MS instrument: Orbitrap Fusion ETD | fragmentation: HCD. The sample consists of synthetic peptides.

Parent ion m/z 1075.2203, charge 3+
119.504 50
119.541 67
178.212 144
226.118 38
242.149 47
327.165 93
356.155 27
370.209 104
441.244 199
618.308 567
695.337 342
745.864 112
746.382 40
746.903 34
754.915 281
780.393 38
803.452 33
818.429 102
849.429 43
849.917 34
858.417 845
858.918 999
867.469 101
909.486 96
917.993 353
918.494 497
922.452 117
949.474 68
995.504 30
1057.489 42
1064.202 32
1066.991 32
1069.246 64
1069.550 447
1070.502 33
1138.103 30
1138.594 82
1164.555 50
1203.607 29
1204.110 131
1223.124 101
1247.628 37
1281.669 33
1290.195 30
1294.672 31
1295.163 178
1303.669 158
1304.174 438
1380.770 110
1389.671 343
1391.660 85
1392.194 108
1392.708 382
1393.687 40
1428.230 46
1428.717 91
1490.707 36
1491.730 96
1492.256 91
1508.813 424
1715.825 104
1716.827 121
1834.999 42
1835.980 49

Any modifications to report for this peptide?
No modification to report.

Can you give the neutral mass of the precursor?
3222.639 Da, i.e. (m/z − 1.00728) × 3.

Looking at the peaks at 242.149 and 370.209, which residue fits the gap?
The gap is 128.060, which matches glutamine (Q), residue mass 128.059.

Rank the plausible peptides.
LQQAPNQPKIYVQPQTPQSQMSLPASSEK (confidence 0.99)

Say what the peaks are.
* 226.12 = int. QP
* 242.15 = b2
* 327.17 = int. PQT
* 370.21 = b3
* 441.24 = b4
* 618.31 = y6
* 695.34 = y13^2
* 745.86 = y14^2
* 746.38 = b13-NH3^2
* 754.92 = b13^2
* 780.39 = b7
* 803.45 = b14^2
* 818.43 = y8
* 849.43 = y16-H2O^2
* 849.92 = y16-NH3^2
* 858.42 = y16^2
* 858.92 = y16^2 iso1
* 867.47 = b15^2
* 909.49 = b16-NH3^2
* 917.99 = b16^2
* 918.49 = b16^2 iso1
* 922.45 = y17^2
* 949.47 = y9
* 1069.25 = parent-H2O^3
* 1069.55 = parent-NH3^3
* 1138.10 = b20^2
* 1164.56 = y11
* 1203.61 = b21^2
* 1281.67 = b11
* 1294.67 = b23-H2O^2
* 1295.16 = b23-NH3^2
* 1303.67 = b23^2
* 1304.17 = b23^2 iso1
* 1380.77 = b12
* 1389.67 = y13
* 1392.19 = y25^2
* 1490.71 = y14
* 1491.73 = y27^2
* 1492.26 = y27^2 iso1
* 1508.81 = b13
* 1715.83 = y16
* 1716.83 = y16 iso1
* 1835.00 = b16
* 1835.98 = b16 iso1

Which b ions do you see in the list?
b2, b3, b4, b7, b11, b12, b13, b14, b15, b16, b20, b21 and b23.

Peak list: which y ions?
y6, y8, y9, y11, y13, y14, y16, y17, y25 and y27.